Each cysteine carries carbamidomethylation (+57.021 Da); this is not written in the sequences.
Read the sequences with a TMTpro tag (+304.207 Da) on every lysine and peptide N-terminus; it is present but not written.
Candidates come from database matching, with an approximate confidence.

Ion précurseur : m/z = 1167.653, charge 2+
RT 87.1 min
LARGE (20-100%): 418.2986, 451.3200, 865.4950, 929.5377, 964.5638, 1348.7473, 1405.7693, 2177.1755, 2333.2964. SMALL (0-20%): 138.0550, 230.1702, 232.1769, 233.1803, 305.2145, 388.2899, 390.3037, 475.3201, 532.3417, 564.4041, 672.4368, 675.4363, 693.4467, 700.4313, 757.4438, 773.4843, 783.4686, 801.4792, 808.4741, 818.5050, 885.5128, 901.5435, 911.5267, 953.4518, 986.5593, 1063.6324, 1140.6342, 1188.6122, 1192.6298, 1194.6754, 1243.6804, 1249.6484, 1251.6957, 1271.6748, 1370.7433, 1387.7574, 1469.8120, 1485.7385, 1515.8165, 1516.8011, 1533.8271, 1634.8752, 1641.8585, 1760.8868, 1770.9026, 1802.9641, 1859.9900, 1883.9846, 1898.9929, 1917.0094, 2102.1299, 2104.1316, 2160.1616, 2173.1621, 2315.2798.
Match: IGGPATQGPGMVVGDELK
Est. probability: 0.99
Could also be: none found
Mods: only the fixed ones; Molecular formula: C90[13C]14H174N22[15N]4O31S; Calculated monoisotopic mass: 2333.2910 Da; Bonds covered: 16 of 17; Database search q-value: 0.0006; Species: Rattus norvegicus; Measured neutral mass: 2333.291 Da; Cleavage: one end was not made by the enzyme
Interpreted peaks: {"y1+": 451.3200, "y2+": 564.4041, "y3+": 693.4467, "y4+": 808.4741, "y5+": 865.4950, "y6+": 964.5638, "y7+": 1063.6324, "y8+": 1194.6754, "y9+": 1251.6957, "y10+": 1348.7473, "y11+": 1405.7693, "y12+": 1533.8271, "y13+": 1634.8752, "y15+": 1802.9641, "y16+": 1859.9900, "y17+": 1917.0094, "b1+": 418.2986, "b2+": 475.3201, "b3+": 532.3417, "b5+": 700.4313, "b6+": 801.4792, "b7+": 929.5377, "b8+": 986.5593, "b10+": 1140.6342, "b11+": 1271.6748, "b12+": 1370.7433, "b13+": 1469.8120, "b15+": 1641.8585, "b16+": 1770.9026, "b17+": 1883.9846, "y3-H2O+": 675.4363, "y11-H2O+": 1387.7574, "y12-H2O+": 1515.8165, "y12-NH3+": 1516.8011, "y17-H2O+": 1898.9929, "b6-H2O+": 783.4686, "b7-H2O+": 911.5267, "a1+": 390.3037, "a5+": 672.4368, "a6+": 773.4843, "a7+": 901.5435, "a11+": 1243.6804, "intact tag": 305.2145}

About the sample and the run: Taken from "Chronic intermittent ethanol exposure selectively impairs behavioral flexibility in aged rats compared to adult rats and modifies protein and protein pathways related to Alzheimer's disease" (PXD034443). The sample was obtained from Rattus norvegicus. Sample details: material: hippocampus; time: young adult (8 weeks old at start); tmt mix: ethanol gavage and water gavage rats; fraction: 3. Enzymatic digestion was performed using trypsin. The instrument was Q Exactive HF.